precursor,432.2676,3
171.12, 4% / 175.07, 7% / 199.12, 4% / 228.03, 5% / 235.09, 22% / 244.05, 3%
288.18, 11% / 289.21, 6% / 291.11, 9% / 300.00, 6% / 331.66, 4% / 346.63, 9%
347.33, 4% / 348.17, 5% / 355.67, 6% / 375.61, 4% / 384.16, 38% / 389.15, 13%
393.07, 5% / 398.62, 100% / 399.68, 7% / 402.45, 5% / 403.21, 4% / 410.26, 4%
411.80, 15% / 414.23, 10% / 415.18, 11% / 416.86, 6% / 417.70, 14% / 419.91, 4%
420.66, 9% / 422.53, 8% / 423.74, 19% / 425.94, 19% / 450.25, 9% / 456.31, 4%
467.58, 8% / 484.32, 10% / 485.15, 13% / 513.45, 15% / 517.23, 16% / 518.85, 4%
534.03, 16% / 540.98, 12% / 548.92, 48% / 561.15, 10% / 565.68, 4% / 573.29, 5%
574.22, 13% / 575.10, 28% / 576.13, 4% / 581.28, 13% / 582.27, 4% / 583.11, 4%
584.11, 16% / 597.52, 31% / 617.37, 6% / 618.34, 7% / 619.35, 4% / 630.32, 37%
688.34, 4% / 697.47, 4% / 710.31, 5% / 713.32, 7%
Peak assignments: 697.47: y6 | 456.31: y8^2 +IT | 548.92: y10^2 +AN | 597.52: y11^2 +P | 398.62: y11^3 | 199.12: b2 +TP | 384.16: b4 +AN | 575.10: b11^2 | 171.12: a2 | 513.45: y4 or y9^2
Rank 1: TPANITAIRPLK [98%]
Modified residues: none
Formula: C58H103N17O16
Error: +3.2 ppm
Explained intensity: 36%
Species: Acidithiobacillus caldus
Neutral mass: 1293.781 Da

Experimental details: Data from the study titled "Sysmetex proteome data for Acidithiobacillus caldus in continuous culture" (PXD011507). This one is from Acidithiobacillus caldus. Peptides were generated by digestion with trypsin. The instrument in this experiment was LTQ Orbitrap Elite; ions were fragmented by CID. Fragment masses are of low resolution, good to about 0.5 m/z.